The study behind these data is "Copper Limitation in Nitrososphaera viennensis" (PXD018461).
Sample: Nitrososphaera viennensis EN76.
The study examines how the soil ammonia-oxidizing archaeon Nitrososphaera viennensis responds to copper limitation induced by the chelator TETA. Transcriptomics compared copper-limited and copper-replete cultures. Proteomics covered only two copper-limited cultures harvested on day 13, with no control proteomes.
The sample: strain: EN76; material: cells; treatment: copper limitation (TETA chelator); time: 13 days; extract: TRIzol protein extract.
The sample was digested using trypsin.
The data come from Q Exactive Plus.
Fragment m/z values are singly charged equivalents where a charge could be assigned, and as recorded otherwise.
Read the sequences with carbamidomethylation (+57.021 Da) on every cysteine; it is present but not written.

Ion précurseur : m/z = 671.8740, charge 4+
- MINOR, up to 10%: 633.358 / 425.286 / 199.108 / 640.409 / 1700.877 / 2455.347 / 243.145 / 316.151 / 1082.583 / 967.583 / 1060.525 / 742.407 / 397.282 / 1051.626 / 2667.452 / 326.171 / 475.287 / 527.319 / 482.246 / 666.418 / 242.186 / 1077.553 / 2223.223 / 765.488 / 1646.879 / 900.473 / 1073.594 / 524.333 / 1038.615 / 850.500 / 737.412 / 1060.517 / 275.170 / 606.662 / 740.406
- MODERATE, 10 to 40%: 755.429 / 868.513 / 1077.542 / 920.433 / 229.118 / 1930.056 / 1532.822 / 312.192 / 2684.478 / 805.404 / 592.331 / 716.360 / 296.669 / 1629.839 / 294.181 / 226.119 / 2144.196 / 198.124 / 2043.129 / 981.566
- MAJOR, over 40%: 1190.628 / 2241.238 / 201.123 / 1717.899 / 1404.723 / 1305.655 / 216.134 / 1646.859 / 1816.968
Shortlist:
1. DISKPTLIVANKVDLPTATDNFRR (0.99)
Elemental formula: C118H198N34O37
Calculated monoisotopic mass: 2683.4657 Da
Mass error: +0.4 ppm
Matched intensity: 85%
Cleavages seen: 15 of 23
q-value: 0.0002
Species: Nitrososphaera viennensis
Order not fixed by the main ion series: D1-I2, P16-D20, N21-R24
Labelled peaks: 1190.63 (y10); 2241.24 (y20); 201.12 (a2); 1717.90 (y15); 1404.72 (y12); 1305.66 (y11); 216.13 (SK internal); 1646.86 (y14); 1816.97 (y16); 755.43 (b7); 868.51 (b8); 1077.54 (y9); 229.12 (b2); 1930.06 (y17); 1532.82 (y13); 312.19 (PTL internal); 2684.48 (parent); 592.33 (y4); 296.67 (y4^2); 1629.84 (y14-NH3); 294.18 (PTL-H2O internal); 2144.20 (y19); 198.12 (SK-H2O internal); 2043.13 (y18); 199.11 (PT internal); 1700.88 (y15-NH3); 243.15 (NK internal); 316.15 (b3); 967.58 (b9); 397.28 (LIVA internal); 326.17 (DLP internal); 475.29 (b9-H2O^2); 2223.22 (y20-H2O); 900.47 (y16-NH3^2); 1038.62 (b10); 850.50 (b8-H2O); 737.41 (b7-H2O); 1060.52 (y9-NH3)